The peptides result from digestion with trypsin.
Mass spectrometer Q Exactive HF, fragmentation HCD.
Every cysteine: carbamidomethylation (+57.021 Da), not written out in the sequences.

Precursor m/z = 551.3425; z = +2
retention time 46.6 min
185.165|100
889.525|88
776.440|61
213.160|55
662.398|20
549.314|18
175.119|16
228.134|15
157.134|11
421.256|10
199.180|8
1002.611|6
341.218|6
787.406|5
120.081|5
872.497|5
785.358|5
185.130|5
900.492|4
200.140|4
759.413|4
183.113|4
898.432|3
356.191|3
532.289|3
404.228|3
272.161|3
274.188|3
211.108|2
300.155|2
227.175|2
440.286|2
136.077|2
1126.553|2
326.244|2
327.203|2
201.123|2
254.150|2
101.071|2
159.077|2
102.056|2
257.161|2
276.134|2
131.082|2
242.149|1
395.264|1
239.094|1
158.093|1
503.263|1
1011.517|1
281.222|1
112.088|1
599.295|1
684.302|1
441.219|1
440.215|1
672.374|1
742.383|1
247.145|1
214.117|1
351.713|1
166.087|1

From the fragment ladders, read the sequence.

In neutral form, the 2+ precursor at m/z 551.3425 has a mass of 1100.670 Da.

Start at 19.018 (water plus a proton) and follow the y series from the C-terminus:
y1 175.119: +156.101 = R
y2 274.188: +99.069 = V
y3 421.256: +147.068 = F
y4 549.314: +128.058 = Q
y5 662.398: +113.084 = L/I
y6 776.440: +114.042 = N
y7 889.525: +113.085 = L/I
y8 1002.611: +113.086 = L/I
From the last y ion up to MH+: 99.07 = V

Here is the b series, read from the N-terminus and starting from a proton (1.007):
b2 213.160: +212.153 = maybe L/I + V; order not shown
b3 326.244: +113.084 = L/I
b4 440.286: +114.042 = N

Peptide match VIINLQFVR; calc. mass 1100.671 Da. Telling L from I takes more than these masses.

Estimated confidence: 99%
Fragment annotation:
- 175.119: y1
- 274.188: y2
- 421.256: y3
- 549.314: y4
- 662.398: y5
- 776.440: y6
- 889.525: y7
- 1002.611: y8
- 213.160: b2
- 326.244: b3
- 440.286: b4
- 158.093: y1-NH3
- 257.161: y2-NH3
- 404.228: y3-NH3
- 532.289: y4-NH3
- 759.413: y6-NH3
- 872.497: y7-NH3
- 185.165: a2
- 199.180: internal II-CO
- 200.140: internal IN-CO
- 227.175: internal II
- 228.134: internal IN
- 242.149: internal LQ
- 247.145: internal FV
- 276.134: internal QF
- 341.218: internal IIN
- 356.191: internal NLQ
- 503.263: internal NLQF
- 101.071: imm Q
- 112.088: imm R-NH3
- 120.081: imm F
Probably mixed in: ALSAIADLLTNEHER/3 at m/z 551.63, with b2 185.130, b3 272.161, y3 441.219, y5 684.302, y6 785.358, y7 898.432, y8 1011.517, y9 1126.553